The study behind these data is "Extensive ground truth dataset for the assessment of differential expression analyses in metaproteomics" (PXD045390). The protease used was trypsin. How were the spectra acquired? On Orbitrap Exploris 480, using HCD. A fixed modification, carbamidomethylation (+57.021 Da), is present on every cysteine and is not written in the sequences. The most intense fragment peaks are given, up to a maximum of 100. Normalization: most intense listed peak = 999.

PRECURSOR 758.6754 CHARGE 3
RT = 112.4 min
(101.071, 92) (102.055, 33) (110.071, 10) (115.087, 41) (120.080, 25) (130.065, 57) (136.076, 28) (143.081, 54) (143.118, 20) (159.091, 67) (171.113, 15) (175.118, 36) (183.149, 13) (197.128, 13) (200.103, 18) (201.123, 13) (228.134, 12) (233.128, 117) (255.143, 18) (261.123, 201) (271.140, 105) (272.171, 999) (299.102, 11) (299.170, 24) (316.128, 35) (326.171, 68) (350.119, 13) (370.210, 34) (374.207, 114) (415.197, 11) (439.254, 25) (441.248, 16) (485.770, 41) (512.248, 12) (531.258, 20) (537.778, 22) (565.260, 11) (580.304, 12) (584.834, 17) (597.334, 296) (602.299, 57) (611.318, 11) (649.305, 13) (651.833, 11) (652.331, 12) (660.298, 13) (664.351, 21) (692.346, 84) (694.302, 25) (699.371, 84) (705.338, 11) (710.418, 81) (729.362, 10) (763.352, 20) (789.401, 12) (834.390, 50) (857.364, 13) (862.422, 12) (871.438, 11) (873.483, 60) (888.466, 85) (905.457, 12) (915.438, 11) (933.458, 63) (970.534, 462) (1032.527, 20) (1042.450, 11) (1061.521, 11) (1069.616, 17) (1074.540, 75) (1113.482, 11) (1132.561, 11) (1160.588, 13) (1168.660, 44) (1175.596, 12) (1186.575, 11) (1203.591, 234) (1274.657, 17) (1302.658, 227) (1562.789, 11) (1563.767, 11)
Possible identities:
1. GLFDDTAQELAAANYEESSSR (0.90)
Modified residues: none | Formula: C95H144N26O39 | Mass error: -1.8 ppm | Intensity explained: 7% | Bonds covered: 8 of 20 | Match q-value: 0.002 | Stretches of unproven order: G1-L2, F3-E9, L10-A11, A13-N14, E17-S20
Identified fragments:
ion	m/z
immonium Q	101.07
immonium E	102.06
immonium F	120.08
immonium Y	136.08
a2	143.12
b2	171.11
y1	175.12
b4-18	415.20
y5	565.26
y12^2+	649.31
y6	694.30
y7	857.36
y9	1042.45
y10	1113.48
Likely interfering peptide: AAQVANHPVWEVPYLPIDPR, charge 3, m/z 758.07; its peaks: b2 143.08, b3 271.14, y2 272.17, b4 370.21, b5 441.25, y5 597.33, b7 692.35, y6 710.42, b8 789.40, y7 873.48, b9 888.47, y8 970.53, b11 1203.59, b12 1302.66